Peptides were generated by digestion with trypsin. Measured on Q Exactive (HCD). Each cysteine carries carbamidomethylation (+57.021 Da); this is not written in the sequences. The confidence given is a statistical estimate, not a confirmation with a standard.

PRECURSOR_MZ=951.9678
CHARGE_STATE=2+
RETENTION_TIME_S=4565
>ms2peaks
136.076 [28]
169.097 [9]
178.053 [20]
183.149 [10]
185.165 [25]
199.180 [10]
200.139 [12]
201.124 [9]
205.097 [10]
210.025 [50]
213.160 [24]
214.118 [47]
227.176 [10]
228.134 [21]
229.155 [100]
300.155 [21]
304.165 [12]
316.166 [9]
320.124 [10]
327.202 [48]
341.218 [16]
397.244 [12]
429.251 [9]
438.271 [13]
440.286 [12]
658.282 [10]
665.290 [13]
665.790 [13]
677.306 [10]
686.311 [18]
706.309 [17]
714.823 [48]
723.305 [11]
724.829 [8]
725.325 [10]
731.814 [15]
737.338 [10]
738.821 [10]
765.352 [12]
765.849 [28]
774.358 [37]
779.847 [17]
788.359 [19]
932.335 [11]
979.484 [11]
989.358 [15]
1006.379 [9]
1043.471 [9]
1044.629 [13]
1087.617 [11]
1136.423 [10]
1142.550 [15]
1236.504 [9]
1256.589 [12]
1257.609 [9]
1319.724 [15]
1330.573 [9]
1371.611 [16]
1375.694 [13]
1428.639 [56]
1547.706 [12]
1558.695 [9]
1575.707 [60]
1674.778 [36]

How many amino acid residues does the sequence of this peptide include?
17 residues in total.

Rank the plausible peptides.
VNLIGEHTDYNDGFVLP
Confidence: near certain
Could also be: nothing close

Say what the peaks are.
- y2, 229.155
- b14, 1575.707
- b13, 1428.639
- b3, 327.202
- b13++, 714.823
- b2, 214.118
- b15, 1674.778
- imm Y, 136.076
- internal VL-CO, 185.165
- internal VL, 213.160
- internal NL, 228.134
- internal IGE, 300.155
- b14++, 788.359
- b12++, 686.311
- b13-NH3++, 706.309
- b14-NH3++, 779.847
- b12, 1371.611
- internal NLI, 341.218
- b10, 1142.550
- internal NL-CO, 200.139
- b4, 440.286
- internal GFV, 304.165
- b11, 1256.589
- a14, 1547.706
- b9, 979.484
- internal LI-CO, 199.180
- b12-H2O++, 677.306
- internal LI, 227.176
- internal DGF, 320.124
- internal GF, 205.097

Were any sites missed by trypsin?
None.